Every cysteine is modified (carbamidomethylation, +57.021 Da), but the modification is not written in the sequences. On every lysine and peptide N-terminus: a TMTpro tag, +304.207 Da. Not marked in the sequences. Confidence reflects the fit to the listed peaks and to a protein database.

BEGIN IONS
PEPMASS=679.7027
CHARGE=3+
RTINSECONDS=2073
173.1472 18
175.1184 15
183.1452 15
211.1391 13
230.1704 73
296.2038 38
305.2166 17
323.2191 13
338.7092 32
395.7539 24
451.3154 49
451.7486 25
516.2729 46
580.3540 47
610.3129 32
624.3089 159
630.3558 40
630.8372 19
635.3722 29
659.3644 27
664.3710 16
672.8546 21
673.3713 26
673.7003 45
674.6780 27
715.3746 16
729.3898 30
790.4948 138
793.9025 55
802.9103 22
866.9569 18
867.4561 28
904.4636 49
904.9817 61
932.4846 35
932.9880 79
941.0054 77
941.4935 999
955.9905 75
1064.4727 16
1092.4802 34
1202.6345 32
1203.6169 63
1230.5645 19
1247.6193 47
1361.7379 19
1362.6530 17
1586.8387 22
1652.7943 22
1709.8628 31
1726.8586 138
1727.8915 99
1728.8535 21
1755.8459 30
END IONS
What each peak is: b3 2+ = 338.71, y4 2+ = 395.75, y1 = 451.32, b5 2+ = 451.75, b6 2+ = 516.27, y2 = 580.35, b8 2+ = 624.31, y9-NH3 2+ = 672.85, precursor-H2O 3+ = 673.70, b10 2+ = 729.39, y4 = 790.49, b11 2+ = 793.90, b8 = 1247.62, y9 = 1361.74
Match: SQRPEESEPLEK (99%)
Mass error: -8.5 ppm
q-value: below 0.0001
From protein: 5'-nucleotidase domain-containing protein 1 (NT5DC1, Q5TFE4)
Precursor neutral mass: 2036.086 Da
Residues whose order the peaks leave open: S1-R3, P4-E5, S7-E8, P9-L10

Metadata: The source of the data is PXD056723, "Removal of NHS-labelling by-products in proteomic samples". Organisms in this study: Homo sapiens and Bos taurus. The study develops a post-labelling treatment to reverse over-labelling of serine, threonine and tyrosine residues by NHS-ester isobaric (TMT) reagents, aiming to improve identification and quantitation. A BSA/casein digest was treated with methanol, ammonium hydroxide, hydroxylamine or methylamine, and TMTpro-labelled Expi293 human cell peptides were quenched with Tris, hydroxylamine or methylamine, then pooled and phospho-enriched to test compatibility with phosphopeptides. Sample conditions: strain: Expi293; material: cell line tryptic peptides; treatment: Tris quench. Proteolytic enzyme: trypsin. The spectra come from Orbitrap Ascend, and fragmentation was by HCD.